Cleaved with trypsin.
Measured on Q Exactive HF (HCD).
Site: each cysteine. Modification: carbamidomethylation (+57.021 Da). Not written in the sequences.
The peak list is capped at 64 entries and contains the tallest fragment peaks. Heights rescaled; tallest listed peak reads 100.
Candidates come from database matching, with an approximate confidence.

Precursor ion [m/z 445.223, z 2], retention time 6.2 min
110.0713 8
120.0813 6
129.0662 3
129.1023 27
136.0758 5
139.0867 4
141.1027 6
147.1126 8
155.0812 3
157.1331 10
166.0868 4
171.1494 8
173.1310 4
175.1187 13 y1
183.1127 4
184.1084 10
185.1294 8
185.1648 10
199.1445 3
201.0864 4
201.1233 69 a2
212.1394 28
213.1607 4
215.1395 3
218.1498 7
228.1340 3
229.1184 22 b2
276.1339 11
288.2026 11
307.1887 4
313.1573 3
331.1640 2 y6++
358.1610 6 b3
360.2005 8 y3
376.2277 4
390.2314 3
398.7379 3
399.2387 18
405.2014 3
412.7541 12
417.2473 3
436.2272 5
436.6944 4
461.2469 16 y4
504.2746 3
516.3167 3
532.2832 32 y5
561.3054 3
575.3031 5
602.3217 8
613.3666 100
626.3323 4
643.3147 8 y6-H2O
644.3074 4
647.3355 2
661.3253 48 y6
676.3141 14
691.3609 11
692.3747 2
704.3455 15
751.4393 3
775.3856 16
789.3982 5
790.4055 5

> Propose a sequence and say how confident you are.
- DLEATGQR (98%)

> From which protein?
Myosin-9 (LOC118288546, A0A8D3C8L3), residues 1411 to 1418; it is shared, with other genes numbering 1.